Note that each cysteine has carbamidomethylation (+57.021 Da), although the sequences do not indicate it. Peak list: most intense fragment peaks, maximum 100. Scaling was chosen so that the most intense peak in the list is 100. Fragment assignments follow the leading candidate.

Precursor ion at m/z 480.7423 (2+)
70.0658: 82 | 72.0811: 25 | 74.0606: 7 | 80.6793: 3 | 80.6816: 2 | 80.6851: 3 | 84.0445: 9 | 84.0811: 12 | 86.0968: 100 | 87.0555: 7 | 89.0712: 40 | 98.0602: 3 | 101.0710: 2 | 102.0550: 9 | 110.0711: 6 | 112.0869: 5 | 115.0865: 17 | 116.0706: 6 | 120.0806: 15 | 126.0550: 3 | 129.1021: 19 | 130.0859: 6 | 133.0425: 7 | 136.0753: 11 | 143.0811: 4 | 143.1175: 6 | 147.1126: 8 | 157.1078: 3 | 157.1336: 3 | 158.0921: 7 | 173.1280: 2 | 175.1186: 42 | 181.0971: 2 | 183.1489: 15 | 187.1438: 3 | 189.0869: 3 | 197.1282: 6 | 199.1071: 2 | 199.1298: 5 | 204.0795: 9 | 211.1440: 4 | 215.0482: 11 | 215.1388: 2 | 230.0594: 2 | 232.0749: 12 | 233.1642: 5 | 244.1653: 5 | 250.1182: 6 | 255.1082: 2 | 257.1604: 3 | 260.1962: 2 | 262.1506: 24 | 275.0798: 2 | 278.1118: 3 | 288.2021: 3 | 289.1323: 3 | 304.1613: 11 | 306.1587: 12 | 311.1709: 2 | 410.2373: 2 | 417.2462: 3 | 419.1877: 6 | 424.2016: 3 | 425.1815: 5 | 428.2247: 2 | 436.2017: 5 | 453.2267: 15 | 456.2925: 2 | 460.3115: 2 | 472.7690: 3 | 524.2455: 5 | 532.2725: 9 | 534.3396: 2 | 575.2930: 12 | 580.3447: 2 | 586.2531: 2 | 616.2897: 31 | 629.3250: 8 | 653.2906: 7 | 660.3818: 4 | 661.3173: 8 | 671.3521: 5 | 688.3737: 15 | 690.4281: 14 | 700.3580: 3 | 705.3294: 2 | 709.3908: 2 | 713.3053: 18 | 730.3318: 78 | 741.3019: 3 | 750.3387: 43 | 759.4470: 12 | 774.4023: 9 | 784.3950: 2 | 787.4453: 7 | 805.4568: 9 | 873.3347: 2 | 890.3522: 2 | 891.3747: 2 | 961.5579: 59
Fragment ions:
70.07 → immonium P
84.04 → immonium E-H2O
86.10 → immonium L/I
102.06 → immonium E
112.09 → immonium R-NH3
120.08 → immonium F
157.11 → y1-H2O
158.09 → y1-NH3
175.12 → y1
183.15 → a2
211.14 → b2
262.15 → y2
424.20 → y7^2+
524.25 → y4
586.25 → internal-PPEFD
653.29 → y5
750.34 → y6
Rank 1: LPPEFDSR
Confidence: 99%
Also possible: n/a
Modified residues: none
Formula: C43H65N11O14
Calculated monoisotopic mass: 959.4712 Da
Mass error: -1.2 ppm
Intensity explained: 35%
Cleavages seen: 6 of 7
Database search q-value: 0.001
Probably co-isolated: RDGVFLVR, charge 2, m/z 481.28; its peaks: b4 428.22, y4 534.34, b5 575.29, b6 688.37, y6 690.43, b7 787.45, y7 805.46

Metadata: organism=Schistosoma mansoni. Sample details: material: esophageal fragment of adult worm; time: adult, 45 days after mouse infection. Protein cleavage by trypsin. Recorded on Q Exactive HF.